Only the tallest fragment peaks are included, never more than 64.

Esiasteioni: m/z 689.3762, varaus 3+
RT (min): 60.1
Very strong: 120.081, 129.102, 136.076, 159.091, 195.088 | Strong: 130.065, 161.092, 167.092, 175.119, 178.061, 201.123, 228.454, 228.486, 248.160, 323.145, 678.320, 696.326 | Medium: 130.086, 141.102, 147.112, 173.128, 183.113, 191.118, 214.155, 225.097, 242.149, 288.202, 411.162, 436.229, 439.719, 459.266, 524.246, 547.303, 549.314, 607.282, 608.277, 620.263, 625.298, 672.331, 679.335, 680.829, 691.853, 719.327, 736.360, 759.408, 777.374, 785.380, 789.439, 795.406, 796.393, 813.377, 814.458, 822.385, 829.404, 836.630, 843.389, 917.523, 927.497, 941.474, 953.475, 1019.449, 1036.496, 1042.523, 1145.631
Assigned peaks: {"129.102": "y(1)-H2O", "130.086": "y(1)-NH3", "147.112": "y(1)", "167.092": "a(2)", "195.088": "b(2)", "248.160": "y(2)", "323.145": "b(3)", "436.229": "b(4)", "459.266": "y(8)++", "547.303": "y(5)", "549.314": "b(5)", "759.408": "y(14)++", "789.439": "y(7)", "917.523": "y(8)", "927.497": "y(17)-H2O++", "1036.496": "b(10)", "1145.631": "y(10)"}
Sequences that fit: {"GHQLLSADVDIKELAVETK": "99%"}
Calculated monoisotopic mass: 2065.1055 Da
Bond coverage: 11 of 18
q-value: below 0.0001
Order not fixed by the main ion series: G1-H2, S6-V9, E13-L14, A15-E17

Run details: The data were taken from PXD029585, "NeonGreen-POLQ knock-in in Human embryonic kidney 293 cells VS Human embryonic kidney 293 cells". The sample originates from Homo sapiens. Recorded for this sample: strain: HEK-293T; material: nuclear extract; extract: mNeonGreen-Trap immunoprecipitation. Proteolysis: trypsin. MS/MS on Orbitrap Exploris 480, fragmentation by HCD.